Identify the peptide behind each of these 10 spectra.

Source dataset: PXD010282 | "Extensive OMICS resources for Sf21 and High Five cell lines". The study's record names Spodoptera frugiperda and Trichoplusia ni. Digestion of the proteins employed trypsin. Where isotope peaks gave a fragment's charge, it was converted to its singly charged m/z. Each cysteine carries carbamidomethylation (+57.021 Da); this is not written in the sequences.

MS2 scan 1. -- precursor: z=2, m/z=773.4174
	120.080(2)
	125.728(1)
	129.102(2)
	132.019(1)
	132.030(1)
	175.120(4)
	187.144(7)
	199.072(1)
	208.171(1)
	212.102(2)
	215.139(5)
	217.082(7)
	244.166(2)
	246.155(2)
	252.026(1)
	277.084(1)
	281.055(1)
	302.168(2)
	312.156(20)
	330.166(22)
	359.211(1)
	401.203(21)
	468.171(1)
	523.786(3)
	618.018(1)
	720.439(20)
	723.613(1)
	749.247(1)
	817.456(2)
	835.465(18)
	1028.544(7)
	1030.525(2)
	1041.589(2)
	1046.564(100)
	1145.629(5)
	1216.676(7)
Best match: DTIAVPNN(deam)GYVIIR (probable, 95%)
Matched intensity: 88%
Peak assignments: 1046.564 y9, 330.166 b3, 401.203 b4, 720.439 y6, 312.156 b3-H2O, 835.465 y7, 217.082 b2, 187.144 TI-CO internal, 1216.676 y11, 1145.629 y10, 215.139 TI internal, 175.120 y1, 523.786 y9++, 212.102 PN internal, 302.168 a3, 199.072 b2-H2O

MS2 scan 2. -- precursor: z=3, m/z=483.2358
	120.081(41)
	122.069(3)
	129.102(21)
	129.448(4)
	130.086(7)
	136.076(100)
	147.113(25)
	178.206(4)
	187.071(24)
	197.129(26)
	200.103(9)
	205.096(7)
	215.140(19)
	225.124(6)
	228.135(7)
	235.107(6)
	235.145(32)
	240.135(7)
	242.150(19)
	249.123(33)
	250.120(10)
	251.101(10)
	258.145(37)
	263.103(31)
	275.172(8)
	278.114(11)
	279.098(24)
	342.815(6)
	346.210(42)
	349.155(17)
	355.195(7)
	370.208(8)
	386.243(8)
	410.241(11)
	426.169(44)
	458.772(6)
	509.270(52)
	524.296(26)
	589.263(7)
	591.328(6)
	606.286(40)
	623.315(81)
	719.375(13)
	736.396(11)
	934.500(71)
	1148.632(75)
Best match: FDYVGELNYAQK as its M+1 isotope (confident, 99%)
Matched intensity: 62%
Peak assignments: 136.076 imm. Y, 623.315 y5, 509.270 y4, 426.169 b3, 346.210 y3, 120.081 imm. F, 606.286 y5-NH3, 258.145 y2-NH3, 263.103 b2, 147.113 y1, 187.071 GE internal, 279.098 DY internal, 129.102 y1-H2O, 719.375 y6-NH3, 278.114 NY internal, 736.396 y6, 251.101 DY-CO internal, 250.120 NY-CO internal, 200.103 AQ internal, 275.172 y2, 130.086 y1-NH3, 228.135 LN internal, 235.107 a2

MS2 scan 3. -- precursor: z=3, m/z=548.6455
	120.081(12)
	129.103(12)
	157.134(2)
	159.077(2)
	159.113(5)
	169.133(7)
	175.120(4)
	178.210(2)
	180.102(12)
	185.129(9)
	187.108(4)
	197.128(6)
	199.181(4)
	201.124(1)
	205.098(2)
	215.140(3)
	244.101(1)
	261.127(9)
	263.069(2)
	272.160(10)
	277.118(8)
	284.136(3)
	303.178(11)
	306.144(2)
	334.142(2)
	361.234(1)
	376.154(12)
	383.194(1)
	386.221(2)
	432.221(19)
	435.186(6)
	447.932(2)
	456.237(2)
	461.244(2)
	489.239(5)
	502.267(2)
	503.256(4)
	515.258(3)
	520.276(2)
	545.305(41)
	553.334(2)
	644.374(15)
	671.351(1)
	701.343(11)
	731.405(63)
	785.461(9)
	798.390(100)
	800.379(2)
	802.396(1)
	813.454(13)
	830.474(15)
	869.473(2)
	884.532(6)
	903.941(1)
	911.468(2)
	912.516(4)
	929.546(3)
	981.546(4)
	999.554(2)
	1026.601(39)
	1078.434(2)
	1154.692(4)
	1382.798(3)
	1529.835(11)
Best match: LM(ox)DIKPVVSVLEQR as its M+1 isotope (confident, 99%)
Matched intensity: 57%
Peak assignments: 731.405 y6, 545.305 y4, 1026.601 y9, 432.221 y3, 644.374 y5, 830.474 y7, 813.454 b7, 376.154 b3, 1529.835 y13, 303.178 y2, 785.461 a7, 261.127 b2, 197.128 b2-CH4SO, 884.532 a8, 489.239 b4, 159.113 VS-CO internal, 1154.692 y10, 187.108 VS internal, 981.546 b9-H2O, 175.120 y1, 912.516 b8, 929.546 y8, 1382.798 y12, 461.244 a4, 553.334 b5-CH4SO, 999.554 b9, 263.069 M(ox)D internal

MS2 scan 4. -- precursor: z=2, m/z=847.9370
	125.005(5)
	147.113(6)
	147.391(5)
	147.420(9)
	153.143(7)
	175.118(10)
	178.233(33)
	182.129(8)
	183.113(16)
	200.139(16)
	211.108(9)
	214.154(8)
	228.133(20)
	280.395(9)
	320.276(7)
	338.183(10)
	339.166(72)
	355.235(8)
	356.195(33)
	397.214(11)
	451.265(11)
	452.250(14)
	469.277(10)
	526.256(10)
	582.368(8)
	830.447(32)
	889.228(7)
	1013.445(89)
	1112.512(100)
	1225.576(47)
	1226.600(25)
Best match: QVQLLVSDADVESYK as its M+1 isotope (confident, 99%)
Matched intensity: 72%
Peak assignments: 1112.512 y10, 1013.445 y9, 339.166 b3-NH3, 1225.576 y11, 356.195 b3, 228.133 b2, 200.139 a2, 452.250 b4-NH3, 451.265 b4-H2O, 397.214 y3, 338.183 b3-H2O, 469.277 b4, 526.256 y4, 211.108 b2-NH3, 355.235 QLL internal, 582.368 b5, 147.113 y1

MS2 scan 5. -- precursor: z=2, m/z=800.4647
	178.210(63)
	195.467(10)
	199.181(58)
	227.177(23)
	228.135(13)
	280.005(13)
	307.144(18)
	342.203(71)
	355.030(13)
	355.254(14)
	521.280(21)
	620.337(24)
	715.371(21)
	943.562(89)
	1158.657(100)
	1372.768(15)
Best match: LLDVGSAPLLVTLCK as its M+1 isotope (confident, 99%)
Matched intensity: 74%
Peak assignments: 1158.657 y11, 943.562 y8, 342.203 b3, 199.181 a2, 620.337 y5, 227.177 b2, 521.280 y4, 307.144 y2, 1372.768 y13

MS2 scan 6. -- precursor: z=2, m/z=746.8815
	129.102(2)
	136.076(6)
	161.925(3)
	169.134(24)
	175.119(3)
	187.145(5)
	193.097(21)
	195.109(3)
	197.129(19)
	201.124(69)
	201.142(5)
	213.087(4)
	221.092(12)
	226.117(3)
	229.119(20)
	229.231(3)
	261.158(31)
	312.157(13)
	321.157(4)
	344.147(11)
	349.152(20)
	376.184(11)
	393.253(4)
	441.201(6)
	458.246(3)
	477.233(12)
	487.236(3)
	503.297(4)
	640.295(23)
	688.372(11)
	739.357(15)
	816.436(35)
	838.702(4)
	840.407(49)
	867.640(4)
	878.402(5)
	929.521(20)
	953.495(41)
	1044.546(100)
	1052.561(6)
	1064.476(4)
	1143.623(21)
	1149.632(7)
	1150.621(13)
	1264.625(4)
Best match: DIDPVITVYTN(deam)NK (probable, 95%)
Matched intensity: 54%
Peak assignments: 201.124 a2, 840.407 y7, 953.495 y8, 261.158 y2, 169.134 PV-CO internal, 640.295 y5, 229.119 b2, 197.129 PV internal, 739.357 y6, 312.157 DPV internal, 477.233 y4, 376.184 y3, 344.147 b3, 1149.632 y10, 1052.561 y9, 441.201 b4, 136.076 imm. Y, 213.087 DP internal, 1264.625 y11, 129.102 y1-H2O

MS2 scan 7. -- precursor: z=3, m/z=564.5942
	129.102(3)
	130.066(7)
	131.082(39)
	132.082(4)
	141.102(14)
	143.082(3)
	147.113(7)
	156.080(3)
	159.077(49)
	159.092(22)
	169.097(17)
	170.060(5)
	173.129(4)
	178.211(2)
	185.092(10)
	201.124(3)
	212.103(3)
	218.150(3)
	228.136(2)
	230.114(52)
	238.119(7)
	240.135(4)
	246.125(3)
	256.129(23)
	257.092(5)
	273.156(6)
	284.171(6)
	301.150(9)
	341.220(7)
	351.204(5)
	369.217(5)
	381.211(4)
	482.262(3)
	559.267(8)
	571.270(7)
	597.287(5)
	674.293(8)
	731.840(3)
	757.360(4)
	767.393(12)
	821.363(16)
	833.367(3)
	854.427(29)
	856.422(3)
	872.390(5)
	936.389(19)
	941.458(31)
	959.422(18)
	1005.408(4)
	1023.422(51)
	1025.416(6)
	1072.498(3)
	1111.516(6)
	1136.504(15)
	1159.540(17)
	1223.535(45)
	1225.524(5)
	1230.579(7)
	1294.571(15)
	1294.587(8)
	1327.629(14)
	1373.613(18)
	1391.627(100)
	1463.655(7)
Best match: SAAAPASLSDFDM(ox)QHK (confident, 99%)
Matched intensity: 75%
Peak assignments: 1391.627 y12, 230.114 b3, 1023.422 y8, 159.077 b2, 1223.535 y10, 131.082 a2, 256.129 PAS internal, 936.389 y7, 1373.613 y12-H2O, 959.422 y8-CH4SO, 169.097 AP internal, 1159.540 y10-CH4SO, 821.363 y6, 1294.571 y11, 1136.504 y9, 1327.629 y12-CH4SO, 141.102 AP-CO internal, 301.150 b4, 559.267 y4, 674.293 y5, 571.270 PASLSD internal, 1230.579 y11-CH4SO, 147.113 y1, 238.119 PAS-H2O internal, 284.171 y2, 273.156 a4, 872.390 y7-CH4SO, 173.129 SL-CO internal, 1005.408 y8-H2O, 757.360 y6-CH4SO, 240.135 AAP internal, 212.103 b3-H2O, 129.102 y1-H2O, 143.082 AA internal, 731.840 y13++, 201.124 SL internal

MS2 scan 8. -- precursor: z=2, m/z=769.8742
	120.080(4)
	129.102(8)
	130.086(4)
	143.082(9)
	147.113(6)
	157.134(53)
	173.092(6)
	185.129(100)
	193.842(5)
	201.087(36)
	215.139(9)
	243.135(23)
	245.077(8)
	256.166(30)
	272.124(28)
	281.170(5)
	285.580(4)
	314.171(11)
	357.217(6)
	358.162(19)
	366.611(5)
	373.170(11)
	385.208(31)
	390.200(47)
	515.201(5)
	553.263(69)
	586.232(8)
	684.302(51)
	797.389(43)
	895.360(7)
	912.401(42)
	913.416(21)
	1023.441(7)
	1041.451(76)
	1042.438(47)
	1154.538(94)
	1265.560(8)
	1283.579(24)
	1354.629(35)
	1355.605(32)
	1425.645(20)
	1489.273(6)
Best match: IAAELEDLMYNEK (confident, 99%)
Matched intensity: 85%
Peak assignments: 185.129 b2, 1154.538 y9, 1041.451 y8, 553.263 y4, 157.134 a2, 684.302 y5, 390.200 y3, 797.389 y6, 912.401 y7, 201.087 AE internal, 1354.629 y11, 385.208 b4, 256.166 b3, 272.124 AAE internal, 1283.579 y10, 243.135 EL internal, 1425.645 y12, 358.162 LED internal, 314.171 AEL internal, 373.170 y3-NH3, 143.082 AA internal, 215.139 EL-CO internal, 129.102 y1-H2O, 1265.560 y10-H2O, 245.077 ED internal, 1023.441 y8-H2O, 173.092 AE-CO internal, 147.113 y1, 130.086 y1-NH3

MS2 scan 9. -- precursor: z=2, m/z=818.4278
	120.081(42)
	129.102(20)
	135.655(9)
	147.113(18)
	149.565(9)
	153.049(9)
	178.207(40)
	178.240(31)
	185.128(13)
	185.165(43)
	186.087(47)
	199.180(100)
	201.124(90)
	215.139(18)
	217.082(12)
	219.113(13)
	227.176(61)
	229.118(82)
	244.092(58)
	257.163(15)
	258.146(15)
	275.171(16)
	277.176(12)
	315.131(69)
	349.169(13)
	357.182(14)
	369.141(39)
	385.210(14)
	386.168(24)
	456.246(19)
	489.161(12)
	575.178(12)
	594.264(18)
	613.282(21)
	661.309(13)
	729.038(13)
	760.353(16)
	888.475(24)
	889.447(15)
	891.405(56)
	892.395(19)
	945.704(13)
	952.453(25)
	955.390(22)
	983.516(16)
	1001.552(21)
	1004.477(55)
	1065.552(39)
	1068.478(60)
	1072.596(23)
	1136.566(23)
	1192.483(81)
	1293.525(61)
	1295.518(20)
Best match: ANEALAIETLM(ox)ISDK as its M+1 isotope (probable, 90%)
Matched intensity: 22%
Peak assignments: 315.131 b3, 186.087 b2, 1065.552 y9, 369.141 b4-NH3, 952.453 y8, 386.168 b4, 1072.596 y10-CH4SO, 1136.566 y10, 1001.552 y9-CH4SO, 129.102 y1-H2O, 147.113 y1, 349.169 y3

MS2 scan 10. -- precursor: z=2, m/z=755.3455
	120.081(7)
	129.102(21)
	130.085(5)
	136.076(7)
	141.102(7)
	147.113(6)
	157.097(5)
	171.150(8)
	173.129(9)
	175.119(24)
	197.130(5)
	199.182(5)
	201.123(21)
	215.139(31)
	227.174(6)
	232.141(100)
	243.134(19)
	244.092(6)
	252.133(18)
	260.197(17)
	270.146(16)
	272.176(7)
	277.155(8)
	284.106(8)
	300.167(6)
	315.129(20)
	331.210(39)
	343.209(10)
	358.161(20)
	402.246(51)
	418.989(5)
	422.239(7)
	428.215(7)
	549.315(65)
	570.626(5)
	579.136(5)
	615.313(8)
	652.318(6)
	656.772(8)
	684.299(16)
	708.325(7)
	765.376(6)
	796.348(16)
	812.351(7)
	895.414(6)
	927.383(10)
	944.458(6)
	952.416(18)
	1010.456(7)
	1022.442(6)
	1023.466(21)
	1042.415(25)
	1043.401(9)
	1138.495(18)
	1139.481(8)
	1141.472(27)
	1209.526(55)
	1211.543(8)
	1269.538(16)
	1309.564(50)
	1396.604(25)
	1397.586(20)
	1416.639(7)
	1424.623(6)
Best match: LWADAGVQECFGR as its M+1 isotope (probable, 90%)
Matched intensity: 31%
Peak assignments: 232.141 y2, 1209.526 y11, 175.119 y1, 1023.466 y9, 315.129 ADAG internal, 1138.495 y10, 952.416 y8, 796.348 y6, 343.209 a3, 120.081 imm. F, 272.176 a2, 244.092 DAG internal, 895.414 y7, 300.167 b2